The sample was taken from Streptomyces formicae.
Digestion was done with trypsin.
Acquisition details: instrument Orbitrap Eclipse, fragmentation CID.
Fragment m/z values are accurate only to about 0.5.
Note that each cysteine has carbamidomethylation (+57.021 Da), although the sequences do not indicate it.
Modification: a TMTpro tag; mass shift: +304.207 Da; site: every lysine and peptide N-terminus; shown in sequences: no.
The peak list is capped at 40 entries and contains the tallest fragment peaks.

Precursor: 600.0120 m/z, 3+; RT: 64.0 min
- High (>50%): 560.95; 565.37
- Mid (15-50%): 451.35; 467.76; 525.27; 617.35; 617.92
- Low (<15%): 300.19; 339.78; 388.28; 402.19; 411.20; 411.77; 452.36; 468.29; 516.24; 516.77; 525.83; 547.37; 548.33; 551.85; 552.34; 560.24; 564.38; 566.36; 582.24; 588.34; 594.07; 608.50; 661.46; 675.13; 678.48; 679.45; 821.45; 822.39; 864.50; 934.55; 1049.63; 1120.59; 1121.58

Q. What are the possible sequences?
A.
  SVNSEIDAINK | 0.99

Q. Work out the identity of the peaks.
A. 339.78 y3^2, 402.19 b5-H2O^2, 411.20 b5^2, 451.35 y1, 452.36 y1 13C, 467.76 b6^2, 525.27 b7^2, 547.37 y2-H2O, 548.33 y2-NH3, 551.85 b8-H2O^2, 560.95 b8^2, 565.37 y2, 566.36 y2 13C, 594.07 p-H2O^3, 608.50 b9-H2O^2, 617.35 b9^2, 661.46 y3-NH3, 678.48 y3, 679.45 y3 13C, 821.45 b5, 822.39 b5 13C, 864.50 y5, 934.55 b6, 1049.63 b7, 1120.59 b8, 1121.58 b8 13C

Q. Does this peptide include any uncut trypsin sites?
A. None were missed.

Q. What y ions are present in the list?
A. y1, y2, y3 and y5.

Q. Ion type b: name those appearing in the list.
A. b5, b6, b7, b8 and b9.